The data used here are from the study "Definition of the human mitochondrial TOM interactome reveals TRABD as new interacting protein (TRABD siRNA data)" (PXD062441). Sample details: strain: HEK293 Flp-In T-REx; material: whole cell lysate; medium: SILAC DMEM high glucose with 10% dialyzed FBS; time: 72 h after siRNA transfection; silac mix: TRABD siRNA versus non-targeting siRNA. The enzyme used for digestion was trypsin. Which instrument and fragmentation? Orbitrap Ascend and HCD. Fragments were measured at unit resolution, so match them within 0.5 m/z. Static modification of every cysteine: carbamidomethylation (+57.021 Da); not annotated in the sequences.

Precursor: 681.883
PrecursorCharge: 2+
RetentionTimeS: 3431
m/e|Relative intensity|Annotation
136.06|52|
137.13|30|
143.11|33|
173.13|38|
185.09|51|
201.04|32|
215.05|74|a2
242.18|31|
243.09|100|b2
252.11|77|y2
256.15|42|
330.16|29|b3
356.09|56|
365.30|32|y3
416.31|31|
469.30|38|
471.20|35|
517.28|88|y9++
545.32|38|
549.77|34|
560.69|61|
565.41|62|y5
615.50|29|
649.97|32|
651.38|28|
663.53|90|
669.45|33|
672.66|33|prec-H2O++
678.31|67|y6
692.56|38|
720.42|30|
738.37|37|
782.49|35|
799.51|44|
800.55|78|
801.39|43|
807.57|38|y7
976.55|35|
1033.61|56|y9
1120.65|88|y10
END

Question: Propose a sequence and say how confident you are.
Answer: IESPEEISLLPK(+8) (99%)